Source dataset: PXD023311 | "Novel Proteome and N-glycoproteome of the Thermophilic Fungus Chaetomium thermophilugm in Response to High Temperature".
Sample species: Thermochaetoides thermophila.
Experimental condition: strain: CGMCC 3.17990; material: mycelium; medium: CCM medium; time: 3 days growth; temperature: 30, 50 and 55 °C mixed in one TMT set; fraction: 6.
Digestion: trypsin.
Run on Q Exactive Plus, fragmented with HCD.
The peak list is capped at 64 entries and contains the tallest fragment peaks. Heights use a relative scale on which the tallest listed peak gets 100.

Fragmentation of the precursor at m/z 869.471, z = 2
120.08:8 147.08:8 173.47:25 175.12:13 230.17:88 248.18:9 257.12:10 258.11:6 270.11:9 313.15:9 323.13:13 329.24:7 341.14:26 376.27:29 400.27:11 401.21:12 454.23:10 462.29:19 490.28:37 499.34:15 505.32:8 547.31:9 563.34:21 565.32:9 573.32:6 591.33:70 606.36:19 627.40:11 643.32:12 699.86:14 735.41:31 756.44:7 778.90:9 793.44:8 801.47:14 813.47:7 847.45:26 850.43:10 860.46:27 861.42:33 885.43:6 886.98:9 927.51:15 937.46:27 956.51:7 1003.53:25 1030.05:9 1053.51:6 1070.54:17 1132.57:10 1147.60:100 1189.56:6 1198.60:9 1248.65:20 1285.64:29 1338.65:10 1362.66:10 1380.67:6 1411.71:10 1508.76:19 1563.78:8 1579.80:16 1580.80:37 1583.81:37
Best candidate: [TMT6plex]-PYTPISDETEK[TMT6plex] (confidence 99%)
Elemental formula: C72[13C]8H126N14[15N]2O26
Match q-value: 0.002
Source protein: NADH-cytochrome b5 reductase (CTHT_0060350, G0SF05)
Species: Chaetomium thermophilum
Residues the ladder does not order: P4-I5
Peak labels:
120.08 8 unassigned
147.08 8 unassigned
173.47 25 unassigned
175.12 13 unassigned
230.17 88 intact tag
248.18 9 unassigned
257.12 10 unassigned
258.11 6 unassigned
270.11 9 unassigned
313.15 9 unassigned
323.13 13 unassigned
329.24 7 unassigned
341.14 26 unassigned
376.27 29 y1
400.27 11 unassigned
401.21 12 unassigned
454.23 10 unassigned
462.29 19 a2
490.28 37 b2
499.34 15 unassigned
505.32 8 y2
547.31 9 unassigned
563.34 21 a3
565.32 9 unassigned
573.32 6 b3-H2O
591.33 70 b3
606.36 19 y3
627.40 11 unassigned
643.32 12 unassigned
699.86 14 unassigned
735.41 31 y4
756.44 7 unassigned
778.90 9 unassigned
793.44 8 unassigned
801.47 14 b5
813.47 7 unassigned
847.45 26 unassigned
850.43 10 y5
860.46 27 precursor-H2O++
861.42 33 unassigned
885.43 6 unassigned
886.98 9 unassigned
927.51 15 unassigned
937.46 27 y6
956.51 7 unassigned
1003.53 25 b7
1030.05 9 unassigned
1053.51 6 unassigned
1070.54 17 unassigned
1132.57 10 b8
1147.60 100 y8
1189.56 6 unassigned
1198.60 9 unassigned
1248.65 20 y9
1285.64 29 unassigned
1338.65 10 unassigned
1362.66 10 b10
1380.67 6 unassigned
1411.71 10 y10
1508.76 19 unassigned
1563.78 8 unassigned
1579.80 16 unassigned
1580.80 37 unassigned
1583.81 37 unassigned